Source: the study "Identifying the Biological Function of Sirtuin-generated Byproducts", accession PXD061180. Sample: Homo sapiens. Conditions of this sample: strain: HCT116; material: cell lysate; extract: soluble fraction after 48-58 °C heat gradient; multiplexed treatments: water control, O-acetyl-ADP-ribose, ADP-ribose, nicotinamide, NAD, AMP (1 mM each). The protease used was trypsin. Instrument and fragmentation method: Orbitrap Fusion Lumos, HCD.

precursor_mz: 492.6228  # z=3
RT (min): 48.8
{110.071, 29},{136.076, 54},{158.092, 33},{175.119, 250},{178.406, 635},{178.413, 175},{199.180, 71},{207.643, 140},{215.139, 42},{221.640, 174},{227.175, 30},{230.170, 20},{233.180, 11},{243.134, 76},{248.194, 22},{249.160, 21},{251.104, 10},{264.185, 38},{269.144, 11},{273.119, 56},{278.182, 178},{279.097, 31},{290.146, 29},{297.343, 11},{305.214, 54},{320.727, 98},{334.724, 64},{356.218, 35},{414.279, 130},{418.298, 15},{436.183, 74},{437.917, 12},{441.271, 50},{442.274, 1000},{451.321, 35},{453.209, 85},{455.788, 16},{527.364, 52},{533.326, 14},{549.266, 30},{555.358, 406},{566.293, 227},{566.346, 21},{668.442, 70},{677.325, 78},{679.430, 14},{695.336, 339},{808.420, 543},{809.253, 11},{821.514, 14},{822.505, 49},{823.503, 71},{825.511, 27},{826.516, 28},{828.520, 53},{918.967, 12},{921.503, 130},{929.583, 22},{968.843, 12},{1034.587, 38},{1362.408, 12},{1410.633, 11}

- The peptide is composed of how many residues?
  Number of residues: 9.

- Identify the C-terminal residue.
  R, that is, arginine.

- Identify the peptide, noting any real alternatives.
  1) (tmtpro)-HLIIELYDR (99%)

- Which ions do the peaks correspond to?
  442.27  b(1)
808.42  y(6)
555.36  b(2)
695.34  y(5)
175.12  y(1)
566.29  y(4)
278.18  b(2)^2
221.64  b(1)^2
414.28  a(1)
921.50  y(7)
453.21  y(3)
677.33  y(5)-H2O
243.13  internal IE
436.18  y(3)-NH3
199.18  internal LI-CO
668.44  b(3)
334.72  b(3)^2
273.12  y(2)-NH3
136.08  Imm-Y
305.21  whole tag
527.36  a(2)
215.14  internal IE-CO
1034.59  y(8)
356.22  internal IIE
158.09  y(1)-NH3
279.10  internal YD
227.18  internal LI
549.27  y(4)-NH3
110.07  Imm-H
290.15  y(2)
455.79  b(5)^2
251.10  internal YD-CO

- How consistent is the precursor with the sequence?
  -0.2 ppm, based on a calculated m/z of 492.6229.

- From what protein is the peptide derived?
  Ribosome quality control complex subunit NEMF (NEMF, O60524), residues 111 to 119.

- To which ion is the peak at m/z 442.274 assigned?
  The peak at m/z 442.274 is b(1): the first residue (H), charge 1+.